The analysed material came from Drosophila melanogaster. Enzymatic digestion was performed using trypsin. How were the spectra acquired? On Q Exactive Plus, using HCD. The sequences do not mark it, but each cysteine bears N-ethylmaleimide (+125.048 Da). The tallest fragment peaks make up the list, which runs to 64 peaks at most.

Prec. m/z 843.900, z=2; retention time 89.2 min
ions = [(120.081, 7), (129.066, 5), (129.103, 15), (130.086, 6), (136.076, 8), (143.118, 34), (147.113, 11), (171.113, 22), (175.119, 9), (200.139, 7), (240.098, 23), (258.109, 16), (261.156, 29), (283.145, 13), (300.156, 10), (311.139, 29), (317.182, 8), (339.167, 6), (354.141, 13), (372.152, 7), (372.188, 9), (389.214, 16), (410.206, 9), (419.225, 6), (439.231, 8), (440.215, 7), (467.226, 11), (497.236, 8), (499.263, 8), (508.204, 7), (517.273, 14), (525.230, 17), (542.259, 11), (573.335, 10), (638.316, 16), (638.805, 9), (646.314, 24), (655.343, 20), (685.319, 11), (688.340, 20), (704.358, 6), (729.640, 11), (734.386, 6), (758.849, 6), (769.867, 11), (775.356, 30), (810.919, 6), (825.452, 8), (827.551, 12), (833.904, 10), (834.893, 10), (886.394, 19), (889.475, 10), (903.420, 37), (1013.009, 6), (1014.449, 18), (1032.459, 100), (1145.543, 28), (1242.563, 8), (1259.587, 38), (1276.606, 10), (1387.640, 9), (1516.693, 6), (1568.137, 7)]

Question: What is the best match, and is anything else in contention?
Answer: GIEQNIEQEEQQNK, 0.99

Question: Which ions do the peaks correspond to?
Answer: 1032.459 [y8+], 1259.587 [y10+], 903.420 [y7+], 143.118 [a2+], 775.356 [y6+], 261.156 [y2+], 1145.543 [y9+], 646.314 [y5+], 240.098 [EQ-H2O internal], 171.113 [b2+], 655.343 [b6+], 886.394 [y7-NH3+], 1014.449 [y8-H2O+], 525.230 [b5-NH3+], 389.214 [y3+], 638.316 [b6-NH3+], 258.109 [EQ internal], 129.103 [y1-H2O+], 517.273 [y4+], 354.141 [EQN-H2O internal], 542.259 [b5+], 685.319 [y11-H2O++], 147.113 [y1+], 834.893 [prec-H2O++], 300.156 [b3+], 372.188 [y3-NH3+], 410.206 [b4-H2O+], 1387.640 [y11+], 499.263 [y4-H2O+], 1242.563 [y10-NH3+], 372.152 [EQN internal], 130.086 [y1-NH3+], 1516.693 [y12+], 758.849 [y12++]

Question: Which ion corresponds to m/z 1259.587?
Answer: What appears at m/z 1259.587 is y10+, namely the last 10 residues (NIEQEEQQNK), charge 1+.

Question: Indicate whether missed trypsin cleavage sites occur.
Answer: Missed cleavages: none.